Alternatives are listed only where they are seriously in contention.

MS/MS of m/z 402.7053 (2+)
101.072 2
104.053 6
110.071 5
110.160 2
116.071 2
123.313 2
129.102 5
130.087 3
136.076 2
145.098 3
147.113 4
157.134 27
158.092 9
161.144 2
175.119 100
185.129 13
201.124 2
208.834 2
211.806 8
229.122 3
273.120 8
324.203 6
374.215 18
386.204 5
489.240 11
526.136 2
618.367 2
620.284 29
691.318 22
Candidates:
* LAMDQAR - 99%
PTMs: none; Molecular formula: C32H57N11O11S; Precursor error: +0.1 ppm; Share of listed intensity explained: 78%; Bonds covered: 5 of 6; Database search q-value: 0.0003; From protein: DNA polymerase III subunit delta (holA, P54459); Protein positions: 291-297; Protein's organism: Bacillus subtilis; Observed mass: 803.396 Da
Annotation: 101.072: immonium Q | 104.053: immonium M | 157.134: a2 | 158.092: y1-NH3 | 175.119: y1 | 185.129: b2 | 374.215: y3 | 489.240: y4 | 620.284: y5 | 691.318: y6

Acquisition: Taxon: Bacillus subtilis subsp. subtilis str. 168. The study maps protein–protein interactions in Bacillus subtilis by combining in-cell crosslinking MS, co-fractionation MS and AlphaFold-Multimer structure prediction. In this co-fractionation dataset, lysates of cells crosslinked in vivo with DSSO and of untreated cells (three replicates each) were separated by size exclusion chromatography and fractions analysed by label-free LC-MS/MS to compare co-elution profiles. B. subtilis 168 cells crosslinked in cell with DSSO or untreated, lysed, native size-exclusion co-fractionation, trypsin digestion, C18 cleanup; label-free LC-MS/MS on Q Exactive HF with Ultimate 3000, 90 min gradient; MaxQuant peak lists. Protein digestion was performed with trypsin.